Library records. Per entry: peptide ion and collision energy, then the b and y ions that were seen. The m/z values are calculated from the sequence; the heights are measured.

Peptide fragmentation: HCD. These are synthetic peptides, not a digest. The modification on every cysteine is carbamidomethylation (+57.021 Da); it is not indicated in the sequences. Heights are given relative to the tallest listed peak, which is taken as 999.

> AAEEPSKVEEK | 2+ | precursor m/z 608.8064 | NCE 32
143.08 465 b2
147.11 152 y1
272.12 333 b3
276.16 156 y2
401.17 151 b4
405.20 62 y3
408.73 227 y7(2+)
473.25 52 y8(2+)
504.27 58 y4
537.77 131 y9(2+)
573.29 274 y10(2+)
812.41 56 b8
816.45 999 y7
941.46 104 b9
945.49 202 y8
1074.53 171 y9

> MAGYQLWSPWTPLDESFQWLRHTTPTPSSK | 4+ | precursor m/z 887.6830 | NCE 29
147.11 15 y1
203.08 91 b2
234.14 18 y2
260.11 95 b3
260.14 19 y5(2+)
418.23 100 y4
423.17 39 b4
519.28 17 y5
551.23 68 b5
556.30 18 y10(2+)
616.33 88 y6
664.31 93 b6
705.88 27 y12(2+)
717.38 43 y7
743.04 387 y19(3+)
769.91 30 y13(2+)
776.73 107 y20(3+)
818.43 28 y8
838.75 12 y21(3+)
843.44 37 y14(2+)
850.39 124 b7
871.10 226 y22(3+)
886.96 68 y15(2+)
900.11 125 y23(3+)
937.42 119 b8
951.48 102 y16(2+)
955.48 31 y9
1008.99 182 y17(2+)
1010.48 44 b25(3+)
1034.48 43 b9
1065.53 107 y18(2+)
1105.53 92 b28(3+)
1111.59 27 y10
1114.06 999 y19(2+)
1164.58 270 y20(2+)
1220.56 41 b10
1257.62 87 y21(2+)
1297.12 25 b21(2+)
1306.15 135 y22(2+)
1321.60 28 b11
1349.67 60 y23(2+)
1410.75 19 y12
1442.71 21 y24(2+)

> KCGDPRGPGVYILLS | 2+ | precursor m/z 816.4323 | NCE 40
106.05 13 y1
219.13 255 y2
289.13 164 b2
346.15 28 b3
434.71 69 b8(2+)
461.18 784 b4
463.22 109 b9(2+)
512.75 501 b10(2+)
594.28 999 b11(2+)
650.83 343 b12(2+)
707.37 46 b13(2+)
714.34 67 b6
771.36 57 b7
868.41 93 b8
1024.50 303 b10
1171.68 424 y11
1187.56 419 b11
1300.65 90 b12

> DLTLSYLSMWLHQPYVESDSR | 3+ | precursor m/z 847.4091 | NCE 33
175.12 110 y1
229.12 368 b2
262.15 444 y2
330.17 454 b3
464.21 154 y4
530.28 105 b5
593.25 90 y5
609.28 115 y10(2+)
758.86 113 y12(2+)
867.90 212 y14(2+)
924.44 202 y15(2+)
924.95 214 b15(2+)
952.44 999 y8
1005.97 206 y16(2+)
1049.49 435 y17(2+)
1080.50 381 y9
1106.03 150 y18(2+)
1156.55 155 y19(2+)
1217.55 477 y10
1330.64 190 y11
1516.72 150 y12

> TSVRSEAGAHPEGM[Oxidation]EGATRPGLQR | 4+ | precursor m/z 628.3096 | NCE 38
175.12 221 y1
189.09 40 b2
285.67 55 y5(2+)
303.18 22 y2
363.72 26 y6(2+)
366.19 8 b7(2+)
394.70 12 b8(2+)
414.25 10 y7(2+)
430.22 17 b9(2+)
430.22 17 y12(3+)
444.26 33 b4
449.76 20 y8(2+)
473.28 24 y4
478.28 294 y9(2+)
498.75 294 b10(2+)
505.58 291 y14(3+)
542.80 124 y10(2+)
547.27 9 b11(2+)
551.27 27 y15(3+)
570.34 306 y5
611.79 63 b12(2+)
616.31 15 y11(2+)
617.64 14 y18(3+)
640.30 52 b13(2+)
644.82 193 y12(2+)
660.33 89 b6
709.35 133 y13(2+)
713.82 33 b14(2+)
731.37 28 b7
736.69 18 b22(3+)
757.87 557 y14(2+)
778.34 16 b15(2+)
779.37 32 b23(3+)
788.39 149 b8
806.85 20 b16(2+)
826.40 14 y15(2+)
842.37 28 b17(2+)
859.43 999 b9
890.43 36 y17(2+)
996.49 341 b10

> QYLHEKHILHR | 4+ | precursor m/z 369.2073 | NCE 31
156.59 57 y2(2+)
175.12 621 y1
213.13 66 y3(2+)
225.81 13 y5(3+)
269.68 80 y4(2+)
312.18 665 y2
338.21 237 y5(2+)
357.21 404 y8(3+)
394.90 92 y9(3+)
402.25 53 y6(2+)
425.26 999 y3
449.25 34 y10(3+)
466.77 81 y7(2+)
535.30 251 y8(2+)
538.35 538 y4
591.85 30 y9(2+)
671.31 33 b5
675.40 232 y5
803.50 130 y6
932.54 56 y7

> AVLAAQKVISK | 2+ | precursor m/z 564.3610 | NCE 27
147.11 95 y1
171.11 326 b2
234.14 251 y2
284.20 291 b3
347.23 88 y3
355.23 115 b4
387.25 83 y7(2+)
422.77 208 y8(2+)
426.27 44 b5
446.30 42 y4
479.31 999 y9(2+)
528.84 114 y10(2+)
554.33 32 b6
574.39 64 y5
682.42 32 b7
702.45 136 y6
773.49 382 y7
781.49 122 b8
844.53 540 y8
894.58 191 b9
957.61 513 y9
981.61 59 b10

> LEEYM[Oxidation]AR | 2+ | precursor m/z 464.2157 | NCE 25
175.12 21 y1
243.13 535 b2
246.16 55 y2
278.63 17 y4(2+)
343.15 11 y5(2+)
372.18 71 b3
393.19 78 y3
407.67 25 y6(2+)
535.24 7 b4
556.25 240 y4
685.30 999 y5
814.34 331 y6

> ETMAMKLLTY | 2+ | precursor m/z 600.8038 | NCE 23
182.08 811 y1
231.10 220 b2
283.13 999 y2
362.14 99 b3
396.21 64 y3
420.24 17 y7(2+)
433.18 108 b4
459.74 15 b8(2+)
485.76 181 y8(2+)
509.30 45 y4
510.27 93 b9(2+)
536.28 27 y9(2+)
564.22 66 b5
637.39 459 y5
692.31 27 b6
768.43 519 y6
805.39 77 b7
839.47 533 y7
918.48 434 b8
970.51 464 y8
1019.53 309 b9

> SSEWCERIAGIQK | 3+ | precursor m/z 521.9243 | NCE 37
147.11 703 y1
175.07 557 b2
275.17 414 y2
304.11 68 b3
388.26 67 y3
393.25 106 y7(2+)
445.28 319 y4
457.77 178 y8(2+)
516.31 224 y5
537.79 761 y9(2+)
629.40 95 y6
630.83 999 y10(2+)
695.35 430 y11(2+)
738.87 201 y12(2+)
785.50 123 y7
914.54 136 y8
1074.57 304 y9
1176.51 38 b10
1260.65 41 y10

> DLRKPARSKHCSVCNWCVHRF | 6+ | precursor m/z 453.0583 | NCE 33
166.09 241 y1
229.12 30 b2
230.13 141 y3(2+)
257.16 21 b4(2+)
279.66 72 y4(2+)
302.15 17 y6(3+)
322.19 474 y2
351.55 18 b9(3+)
359.68 323 y5(2+)
385.22 95 b3
393.50 24 y8(3+)
397.24 86 b10(3+)
419.26 85 b7(2+)
452.72 247 y6(2+)
459.25 999 y3
479.59 458 b12(3+)
509.74 123 y7(2+)
512.61 470 b13(3+)
526.82 127 b9(2+)
558.31 552 y4
565.96 124 b14(3+)
589.75 118 y8(2+)
595.35 60 b10(2+)
603.97 61 b15(3+)
718.35 358 y5
718.88 32 b12(2+)
719.34 147 b17(3+)
768.41 36 b13(2+)
904.42 55 y6
905.45 32 b15(2+)

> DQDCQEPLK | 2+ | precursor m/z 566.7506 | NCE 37
147.11 345 y1
244.09 257 b2
260.20 161 y2
357.25 999 y3
359.12 75 b3
387.69 7 y6(2+)
486.29 111 y4
519.15 16 b4
614.35 82 y5
774.38 228 y6
776.25 7 b6
889.41 465 y7

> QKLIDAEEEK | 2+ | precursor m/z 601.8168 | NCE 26
147.11 125 y1
257.16 71 b2
276.16 211 y2
370.24 186 b3
405.20 87 y3
473.74 12 y8(2+)
483.33 33 b4
528.76 7 b9(2+)
534.24 81 y4
537.79 148 y9(2+)
598.36 36 b5
605.28 437 y5
720.30 825 y6
798.44 9 b7
833.39 650 y7
927.48 44 b8
946.47 999 y8
1056.52 41 b9
1074.57 13 y9